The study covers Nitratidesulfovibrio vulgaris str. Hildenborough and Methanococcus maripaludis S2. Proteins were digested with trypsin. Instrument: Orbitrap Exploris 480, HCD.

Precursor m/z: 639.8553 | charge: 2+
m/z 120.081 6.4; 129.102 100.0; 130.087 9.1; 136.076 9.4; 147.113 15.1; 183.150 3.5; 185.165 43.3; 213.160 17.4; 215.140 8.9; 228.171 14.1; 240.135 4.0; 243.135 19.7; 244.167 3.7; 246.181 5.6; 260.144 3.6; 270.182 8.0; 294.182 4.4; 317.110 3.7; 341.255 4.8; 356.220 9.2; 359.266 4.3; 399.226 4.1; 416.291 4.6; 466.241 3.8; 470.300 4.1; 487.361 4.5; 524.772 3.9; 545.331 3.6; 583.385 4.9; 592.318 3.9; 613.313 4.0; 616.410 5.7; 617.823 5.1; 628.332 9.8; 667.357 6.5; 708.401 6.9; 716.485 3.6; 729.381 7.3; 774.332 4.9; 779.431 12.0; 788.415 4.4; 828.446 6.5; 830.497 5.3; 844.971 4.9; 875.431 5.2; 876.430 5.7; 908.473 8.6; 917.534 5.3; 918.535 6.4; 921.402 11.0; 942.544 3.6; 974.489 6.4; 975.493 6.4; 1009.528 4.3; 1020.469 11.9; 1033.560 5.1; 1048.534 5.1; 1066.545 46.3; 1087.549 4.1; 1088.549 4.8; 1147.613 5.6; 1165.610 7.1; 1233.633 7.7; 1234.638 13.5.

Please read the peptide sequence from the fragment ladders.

Precursor m/z = 639.8553, charge = 2+, neutral mass = 1277.696 Da.

y series (read from the C-terminus; start 19.018, water plus a proton):
y1 147.113: +128.095 = K
y3 359.266: +212.153 = a gap, perhaps L/I + V
y4 416.291: +57.025 = G
y5 545.331: +129.040 = E
y6 708.401: +163.070 = Y
y7 779.431: +71.030 = A
y8 908.473: +129.042 = E
y9 1009.528: +101.055 = T
y10 1066.545: +57.017 = G
y11 1165.610: +99.065 = V
Taking the last y ion from MH+ leaves 113.09 = L/I

From a start of one proton (1.007), the b ions read from the N-terminal end:
b2 213.160: +212.153 = a gap, perhaps L/I + V
b3 270.182: +57.022 = G

What the steps support is LVGTEAYEG<212.153>K; they leave the rest open. Any L could be I.

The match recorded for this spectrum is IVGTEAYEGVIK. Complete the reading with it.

Gap 212.153 -> VI (212.152)
Its calculated mass is 1277.687 Da, and the precursor gives 1277.696.

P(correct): 0.95
Ions assigned: y1-H2O at 129.102, y10 at 1066.545, a2 at 185.165, b2 at 213.160, y1 at 147.113, y7 at 779.431, immonium Y at 136.076, y1-NH3 at 130.087, y8 at 908.473, b3 at 270.182, y11 at 1165.610, y6 at 708.401, y11-H2O at 1147.613, y10-H2O at 1048.534, y3-H2O at 341.255, y4 at 416.291, y9 at 1009.528, y3 at 359.266, internal EGVI at 399.226, y10-H2O²⁺ at 524.772, y5 at 545.331